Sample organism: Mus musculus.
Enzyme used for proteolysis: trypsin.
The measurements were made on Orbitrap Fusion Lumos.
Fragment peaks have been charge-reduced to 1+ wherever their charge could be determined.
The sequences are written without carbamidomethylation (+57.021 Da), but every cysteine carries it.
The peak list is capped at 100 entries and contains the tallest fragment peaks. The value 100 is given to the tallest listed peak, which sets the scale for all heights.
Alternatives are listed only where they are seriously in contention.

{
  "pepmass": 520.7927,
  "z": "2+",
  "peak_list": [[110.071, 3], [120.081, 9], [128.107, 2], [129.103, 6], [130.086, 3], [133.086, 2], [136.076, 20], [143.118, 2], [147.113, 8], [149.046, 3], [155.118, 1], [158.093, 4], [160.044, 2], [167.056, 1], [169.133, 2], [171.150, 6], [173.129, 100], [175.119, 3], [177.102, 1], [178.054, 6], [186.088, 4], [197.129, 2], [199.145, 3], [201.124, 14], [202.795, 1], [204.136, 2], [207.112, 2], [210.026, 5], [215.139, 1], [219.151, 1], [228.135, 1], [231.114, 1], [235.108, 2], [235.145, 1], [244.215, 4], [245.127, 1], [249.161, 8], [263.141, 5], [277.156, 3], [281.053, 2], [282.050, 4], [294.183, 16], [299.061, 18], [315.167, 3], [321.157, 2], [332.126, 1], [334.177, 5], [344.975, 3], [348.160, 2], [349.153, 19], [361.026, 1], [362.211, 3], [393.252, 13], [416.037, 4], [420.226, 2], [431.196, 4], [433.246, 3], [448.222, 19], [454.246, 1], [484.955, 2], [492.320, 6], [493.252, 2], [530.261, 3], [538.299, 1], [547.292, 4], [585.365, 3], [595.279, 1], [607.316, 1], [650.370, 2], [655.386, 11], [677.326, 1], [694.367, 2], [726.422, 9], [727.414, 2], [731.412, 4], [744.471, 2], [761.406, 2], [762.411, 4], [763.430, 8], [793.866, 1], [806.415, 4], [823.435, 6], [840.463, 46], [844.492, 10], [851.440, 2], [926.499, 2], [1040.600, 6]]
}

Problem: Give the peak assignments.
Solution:
  120.08 imm. F
  129.10 y1-H2O
  130.09 y1-NH3
  136.08 imm. Y
  147.11 y1
  158.09 NA-CO internal
  171.15 VV-CO internal
  173.13 a2
  186.09 NA internal
  199.15 VV internal
  201.12 b2
  207.11 AY-CO internal
  228.14 IN internal
  235.11 AY internal
  235.15 YV-CO internal
  263.14 YV internal
  277.16 y2-NH3
  294.18 y2
  315.17 b3
  334.18 AYV internal
  349.15 NAY internal
  362.21 YVV internal
  393.25 y3
  433.25 AYVV internal
  448.22 NAYV internal
  492.32 y4
  655.39 y5
  726.42 y6
  823.44 y7-NH3
  840.46 y7

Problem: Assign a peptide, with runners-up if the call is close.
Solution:
* SINAYVVFK, probability 99%

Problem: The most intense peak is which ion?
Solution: That peak, m/z 173.129, is a2: the first 2 residues (SI), charge 1+, minus CO.

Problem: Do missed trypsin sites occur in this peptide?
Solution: Zero missed sites.

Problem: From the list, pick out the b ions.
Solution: b2 and b3.